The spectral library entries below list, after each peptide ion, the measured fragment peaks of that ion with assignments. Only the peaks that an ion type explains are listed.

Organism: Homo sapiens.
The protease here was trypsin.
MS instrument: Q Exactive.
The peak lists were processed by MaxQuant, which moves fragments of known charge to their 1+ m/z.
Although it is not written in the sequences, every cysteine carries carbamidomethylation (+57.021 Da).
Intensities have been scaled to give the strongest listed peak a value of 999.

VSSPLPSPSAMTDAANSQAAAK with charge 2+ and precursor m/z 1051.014
1433.671|999 (y15)
1617.752|972 (y17)
129.103|602 (y1-H2O)
256.130|457 (b3-H2O)
147.113|430 (y1)
1047.512|406 (y11)
946.461|402 (y10)
831.435|398 (y9)
760.390|365 (y8)
298.175|331 (internal-SPL)
1178.541|288 (y12)
280.166|258 (internal-SPL-H2O)
385.209|232 (internal-SSPL)
130.087|204 (y1-NH3)
218.150|191 (y2)
353.183|171 (b4-H2O)
689.363|161 (y7)
289.188|156 (y3)
387.169|148 (internal-PSAM)
101.072|145 (immonium Q)
104.053|136 (immonium M)
169.098|134 (b2-H2O)
201.124|130 (y2-NH3)
360.226|126 (y4)
Confidence in the match: confident, 99%

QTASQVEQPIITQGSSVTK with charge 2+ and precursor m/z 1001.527
1130.643|999 (y11)
807.422|494 (y8)
598.285|336 (b6-NH3)
230.114|325 (b2)
920.506|265 (y9)
578.315|252 (y6)
216.098|235 (internal-SQ)
371.156|207 (b4-NH3)
212.104|200 (b2-H2O)
499.218|188 (b5-NH3)
248.161|187 (y2)
129.103|187 (y1-H2O)
101.071|183 (a1)
370.173|165 (b4-H2O)
498.232|164 (b5-H2O)
1387.745|163 (y13)
388.184|147 (b4)
854.394|144 (b8-H2O)
283.140|142 (b3-H2O)
147.113|120 (y1)
198.088|114 (internal-SQ-H2O)
434.262|110 (y4)
287.136|104 (internal-ASQ)
706.377|102 (y7)
339.201|100 (internal-QPI)
213.087|98 (b2-NH3)
597.301|89 (b6-H2O)
284.125|87 (b3-NH3)
357.177|78 (internal-QVE)
301.151|77 (b3)
211.144|75 (internal-PI)
183.150|74 (internal-PI-CO)
689.343|74 (y7-NH3)
Confidence in the match: confident, 99%

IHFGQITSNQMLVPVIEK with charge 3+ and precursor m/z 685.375
585.361|999 (y5)
110.072|347 (immonium H)
129.103|300 (y1-H2O)
251.151|288 (b2)
583.300|258 (b5)
120.081|225 (immonium F)
389.240|216 (y3)
696.384|207 (b6)
101.072|181 (immonium Q)
147.113|172 (y1)
1126.568|168 (b10)
310.213|156 (internal-LVP)
928.559|155 (y8)
104.053|142 (immonium M)
276.156|135 (y2)
439.256|131 (internal-PVIE)
797.434|114 (b7)
102.056|114 (immonium E)
779.420|112 (b7-H2O)
258.145|111 (y2-H2O)
130.087|97 (y1-NH3)
398.219|94 (b3)
333.156|84 (internal-FGQ)
Confidence in the match: confident, 99%

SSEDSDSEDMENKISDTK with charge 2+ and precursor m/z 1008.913
248.161|999 (y2)
450.221|600 (y4)
129.103|575 (y1-H2O)
563.305|306 (y5)
147.113|304 (y1)
1180.561|293 (y10)
1065.526|261 (y9)
102.056|209 (immonium E)
157.061|208 (b2-H2O)
286.104|208 (b3-H2O)
1598.688|204 (y14)
805.444|202 (y7)
175.072|196 (b2)
230.151|192 (y2-H2O)
217.082|190 (internal-SE)
332.109|188 (internal-SED)
419.142|171 (b4)
130.087|170 (y1-NH3)
199.072|152 (internal-SE-H2O)
314.099|150 (internal-SED-H2O)
245.078|146 (internal-ED)
147.076|143 (a2)
1396.639|130 (y12)
691.404|129 (y6)
363.187|127 (y3)
934.492|125 (y8)
227.067|112 (internal-ED-H2O)
203.067|107 (internal-DS)
1769.647|102 (b16)
1309.599|100 (y11)
401.130|88 (b4-H2O)
432.209|85 (y4-H2O)
1511.653|76 (y13)
1713.731|71 (y15)
304.117|57 (b3)
189.089|55 (internal-SE-CO)
603.197|51 (b6-H2O)
506.180|49 (b5)
621.205|49 (b6)
Confidence in the match: confident, 99%